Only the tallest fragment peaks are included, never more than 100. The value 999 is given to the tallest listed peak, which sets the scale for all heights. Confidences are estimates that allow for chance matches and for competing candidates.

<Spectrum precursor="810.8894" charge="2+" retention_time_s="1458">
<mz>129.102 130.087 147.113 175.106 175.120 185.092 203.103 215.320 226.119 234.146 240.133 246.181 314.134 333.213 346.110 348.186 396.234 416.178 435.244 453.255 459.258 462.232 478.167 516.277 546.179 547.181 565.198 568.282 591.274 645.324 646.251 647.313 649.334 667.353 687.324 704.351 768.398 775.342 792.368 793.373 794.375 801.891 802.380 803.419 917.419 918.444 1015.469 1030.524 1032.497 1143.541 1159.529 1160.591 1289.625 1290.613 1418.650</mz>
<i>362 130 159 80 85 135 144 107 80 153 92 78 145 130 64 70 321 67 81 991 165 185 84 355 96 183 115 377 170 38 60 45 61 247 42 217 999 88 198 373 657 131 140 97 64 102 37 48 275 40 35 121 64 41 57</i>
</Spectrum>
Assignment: TTEEKNDVLENNSK, probability 99%
Mass error: +0.2 ppm; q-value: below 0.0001; Protein: M-phase phosphoprotein 8 (Mphosph8, Q3TYA6); Residues: 453-466; Protein's organism: Mus musculus
Interpreted peaks: 129.102 is y1-H2O, 1032.497 is y9, 704.351 is y6, 462.232 is y4, 591.274 is y5, 147.113 is y1, 234.146 is y2, 314.134 is b3-H2O, 203.103 is b2, 802.380 is precursor-NH3++, 185.092 is b2-H2O, 801.891 is precursor-H2O++, 130.087 is y1-NH3, 1160.591 is y10, 918.444 is y8, 803.419 is y7, 175.106 is a2, 348.186 is y3, 917.419 is b8, 1289.625 is y11, 1418.650 is y12, 1030.524 is b9, 687.324 is y6-NH3, 1143.541 is y10-NH3, 645.324 is y11++, 1015.469 is y9-NH3, 1159.529 is b10

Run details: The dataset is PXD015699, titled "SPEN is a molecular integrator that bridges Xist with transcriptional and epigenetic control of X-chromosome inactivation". Organism(s): Mus musculus. Sample details: material: nuclear extract; extract: GFP-trap immunoprecipitate. The digest was prepared with trypsin. These are HCD spectra acquired on Q Exactive HF-X.